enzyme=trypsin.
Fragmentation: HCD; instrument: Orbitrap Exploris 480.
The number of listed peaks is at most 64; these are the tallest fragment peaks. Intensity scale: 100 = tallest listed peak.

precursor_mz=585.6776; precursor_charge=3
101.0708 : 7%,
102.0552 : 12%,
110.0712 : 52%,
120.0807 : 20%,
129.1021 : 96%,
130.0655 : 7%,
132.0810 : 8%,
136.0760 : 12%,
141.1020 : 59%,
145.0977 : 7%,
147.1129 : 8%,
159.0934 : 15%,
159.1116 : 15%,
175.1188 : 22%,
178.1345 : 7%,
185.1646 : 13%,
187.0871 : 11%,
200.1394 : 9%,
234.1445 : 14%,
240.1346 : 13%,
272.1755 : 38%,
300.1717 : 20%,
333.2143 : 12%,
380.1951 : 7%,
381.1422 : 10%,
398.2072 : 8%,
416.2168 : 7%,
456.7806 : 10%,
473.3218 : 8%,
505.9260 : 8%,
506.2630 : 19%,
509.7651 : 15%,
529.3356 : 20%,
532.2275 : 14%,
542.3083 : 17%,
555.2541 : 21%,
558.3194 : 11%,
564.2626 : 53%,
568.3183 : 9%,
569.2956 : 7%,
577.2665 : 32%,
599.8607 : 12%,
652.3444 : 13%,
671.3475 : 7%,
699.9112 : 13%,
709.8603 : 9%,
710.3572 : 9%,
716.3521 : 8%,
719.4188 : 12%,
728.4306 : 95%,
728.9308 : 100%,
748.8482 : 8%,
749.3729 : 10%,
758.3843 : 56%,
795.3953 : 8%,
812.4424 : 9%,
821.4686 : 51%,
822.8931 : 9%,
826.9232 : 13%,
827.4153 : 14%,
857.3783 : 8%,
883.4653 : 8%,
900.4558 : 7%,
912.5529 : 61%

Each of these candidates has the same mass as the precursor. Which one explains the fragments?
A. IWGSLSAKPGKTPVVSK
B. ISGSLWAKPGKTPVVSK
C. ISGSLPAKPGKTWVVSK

Candidate A.

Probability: 0.99
Assigned peaks:
y1+	147.1129
y2+	234.1445
y3+	333.2143
y5+	529.3356
y9+	912.5529
y9++	456.7806
y12++	599.8607
y14++	699.9112
y15++	728.4306
y16++	821.4686
b2+	300.1717
y1-H2O+	129.1021
y15-H2O++	719.4188
a2+	272.1755
immonium W	159.0934
y15++ 13C	728.9308